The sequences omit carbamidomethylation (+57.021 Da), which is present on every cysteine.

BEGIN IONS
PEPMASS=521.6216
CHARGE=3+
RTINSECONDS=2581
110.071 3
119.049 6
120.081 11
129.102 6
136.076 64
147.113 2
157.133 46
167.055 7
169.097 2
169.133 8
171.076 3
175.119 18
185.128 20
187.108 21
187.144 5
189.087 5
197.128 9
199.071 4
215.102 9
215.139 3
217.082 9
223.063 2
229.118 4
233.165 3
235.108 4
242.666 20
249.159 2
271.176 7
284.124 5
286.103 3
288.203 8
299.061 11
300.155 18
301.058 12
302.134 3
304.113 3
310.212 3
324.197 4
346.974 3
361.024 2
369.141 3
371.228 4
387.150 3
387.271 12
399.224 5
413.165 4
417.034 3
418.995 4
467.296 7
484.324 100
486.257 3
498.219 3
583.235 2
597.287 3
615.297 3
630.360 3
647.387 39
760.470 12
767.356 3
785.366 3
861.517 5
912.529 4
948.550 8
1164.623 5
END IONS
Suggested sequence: AIDVSESTLYPVLR
Confidence: 99%
Runners-up: none
Modified residues: none; Taxon: Roseburia intestinalis; Precursor neutral mass: 1561.843 Da; Order taken from the database: A1-I2
Assignments:
136.076	Imm-Y
157.133	a2
169.097	internal VS-H2O
169.133	internal PV-CO
171.076	internal ST-H2O
175.119	y1
185.128	b2
187.108	internal VS
187.144	internal TL-CO
189.087	internal ST
197.128	internal PV
199.071	internal SE-H2O
215.102	internal DV
215.139	internal TL
217.082	internal SE
229.118	internal ID
242.666	y4^2
271.176	y2-NH3
284.124	internal DVS-H2O
286.103	internal SES-H2O
288.203	y2
300.155	b3
302.134	internal DVS
304.113	internal SES
310.212	internal PVL
324.197	y5^2
371.228	a4
387.271	y3
399.224	b4
467.296	y4-NH3
484.324	y4
486.257	b5
597.287	b6-H2O
615.297	b6
630.360	y5-NH3
647.387	y5
760.470	y6
785.366	b8-H2O
861.517	y7
948.550	y8
1164.623	y10

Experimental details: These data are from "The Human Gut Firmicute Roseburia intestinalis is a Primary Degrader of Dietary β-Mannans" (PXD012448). Source organism: Roseburia intestinalis L1-82. The sample: strain: L1-82; genome: PRJNA30005; medium: YCFA with 0.5% glucose; time: mid-exponential phase. Protease for the digest: trypsin. Acquired on Q Exactive with HCD.